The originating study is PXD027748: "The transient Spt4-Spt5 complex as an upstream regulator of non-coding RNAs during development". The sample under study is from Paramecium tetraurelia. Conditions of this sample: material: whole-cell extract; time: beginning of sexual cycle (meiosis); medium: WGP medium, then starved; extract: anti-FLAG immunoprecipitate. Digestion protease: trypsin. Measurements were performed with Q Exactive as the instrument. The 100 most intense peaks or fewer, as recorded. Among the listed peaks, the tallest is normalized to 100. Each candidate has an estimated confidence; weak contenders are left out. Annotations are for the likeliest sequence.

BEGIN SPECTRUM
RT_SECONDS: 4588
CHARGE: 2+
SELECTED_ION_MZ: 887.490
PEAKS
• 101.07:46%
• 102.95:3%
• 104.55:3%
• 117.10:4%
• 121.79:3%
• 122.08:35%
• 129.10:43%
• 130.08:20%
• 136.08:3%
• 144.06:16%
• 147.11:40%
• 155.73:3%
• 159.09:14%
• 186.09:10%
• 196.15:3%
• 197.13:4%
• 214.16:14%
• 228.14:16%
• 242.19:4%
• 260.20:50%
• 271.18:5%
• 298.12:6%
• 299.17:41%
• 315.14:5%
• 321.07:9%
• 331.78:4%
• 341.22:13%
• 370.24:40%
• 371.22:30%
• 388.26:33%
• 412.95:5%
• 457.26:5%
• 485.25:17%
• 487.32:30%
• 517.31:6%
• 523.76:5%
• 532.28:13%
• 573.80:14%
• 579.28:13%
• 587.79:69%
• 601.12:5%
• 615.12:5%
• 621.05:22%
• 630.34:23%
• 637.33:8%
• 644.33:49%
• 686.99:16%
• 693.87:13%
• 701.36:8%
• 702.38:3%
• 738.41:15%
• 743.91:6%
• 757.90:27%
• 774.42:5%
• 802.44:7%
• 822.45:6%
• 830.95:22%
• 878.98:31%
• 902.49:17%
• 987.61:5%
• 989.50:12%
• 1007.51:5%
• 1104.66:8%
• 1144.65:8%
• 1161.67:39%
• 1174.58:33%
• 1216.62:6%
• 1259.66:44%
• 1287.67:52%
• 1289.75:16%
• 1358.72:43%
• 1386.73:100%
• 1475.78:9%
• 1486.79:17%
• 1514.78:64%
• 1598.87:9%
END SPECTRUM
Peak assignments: [(260.20, "y2 +IK"), (388.26, "y3 +Q"), (487.32, "y4 +V"), (1104.66, "y9"), (1161.67, "y10 +G"), (738.41, "y12++ +WQ"), (802.44, "y13++ +Q"), (830.95, "y14++ +G"), (299.17, "b3 +IGQ"), (485.25, "b4 +W"), (989.50, "b8"), (523.76, "b9++ +G"), (1174.58, "b10 +Q"), (587.79, "b10++"), (1287.67, "b11 +I"), (644.33, "b11++"), (1386.73, "b12 +V"), (693.87, "b12++"), (1514.78, "b13 +Q"), (757.90, "b13++"), (129.10, "y1-H2O"), (130.08, "y1-NH3"), (242.19, "y2-H2O"), (371.22, "y3-NH3"), (1144.65, "y10-NH3"), (822.45, "y14-NH3++"), (579.28, "b10-NH3++"), (271.18, "a3"), (457.26, "a4"), (1486.79, "a13"), (878.98, "prec-NH3++"), (186.09, "GQ internal"), (228.14, "VQ internal"), (315.14, "QW internal"), (341.22, "QIV internal"), (101.07, "Q immonium"), (136.08, "Y immonium"), (159.09, "W immonium")]
Suggested sequence: IGQWQGYRGQIVQIK - 0.99
Mods: none; Monoisotopic mass: 1772.9686 Da; Taxon: Paramecium tetraurelia; Measured neutral mass: 1772.965 Da